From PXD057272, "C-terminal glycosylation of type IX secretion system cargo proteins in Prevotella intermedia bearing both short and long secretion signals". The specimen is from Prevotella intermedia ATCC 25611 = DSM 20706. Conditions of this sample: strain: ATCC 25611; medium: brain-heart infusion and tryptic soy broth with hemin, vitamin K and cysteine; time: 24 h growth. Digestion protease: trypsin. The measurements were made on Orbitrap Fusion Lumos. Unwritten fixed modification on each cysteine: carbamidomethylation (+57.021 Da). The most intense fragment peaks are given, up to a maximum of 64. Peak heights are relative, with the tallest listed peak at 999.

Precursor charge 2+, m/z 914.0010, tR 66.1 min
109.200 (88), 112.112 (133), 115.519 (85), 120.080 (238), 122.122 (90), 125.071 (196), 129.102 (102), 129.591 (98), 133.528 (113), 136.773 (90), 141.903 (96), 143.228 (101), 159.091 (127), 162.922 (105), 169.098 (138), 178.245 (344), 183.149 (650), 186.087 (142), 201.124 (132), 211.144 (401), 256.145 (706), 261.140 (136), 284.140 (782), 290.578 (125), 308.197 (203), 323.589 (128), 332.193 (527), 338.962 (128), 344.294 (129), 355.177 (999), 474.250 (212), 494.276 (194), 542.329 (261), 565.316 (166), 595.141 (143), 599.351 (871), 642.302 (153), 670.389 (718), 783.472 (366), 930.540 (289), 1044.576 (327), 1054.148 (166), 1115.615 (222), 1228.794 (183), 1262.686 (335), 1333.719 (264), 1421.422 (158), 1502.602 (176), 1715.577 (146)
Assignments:
332.193 → y_3 +GQK
542.329 → y_5 +PI
599.351 → y_6 +G
670.389 → y_7 +A
783.472 → y_8 +I
930.540 → y_9 +F
1044.576 → y_10 +N
1115.615 → y_11 +A
1262.686 → y_12 +F
1333.719 → y_13 +A
211.144 → b_2 +(+26.02)-AL
308.197 → b_3 +P
494.276 → b_4 +W
565.316 → b_5 +A
129.102 → y_1-H2O
183.149 → a_2
186.087 → int(AN)
256.145 → int(PW-CO)
284.140 → int(PW)
355.177 → int(PWA)
120.080 → imm F
159.091 → imm W
Candidates:
- (+26.02)-ALPWAFANFIAGPIGQK: 85%
Theoretical neutral mass: 1825.9879 Da
Error: -0.3 ppm
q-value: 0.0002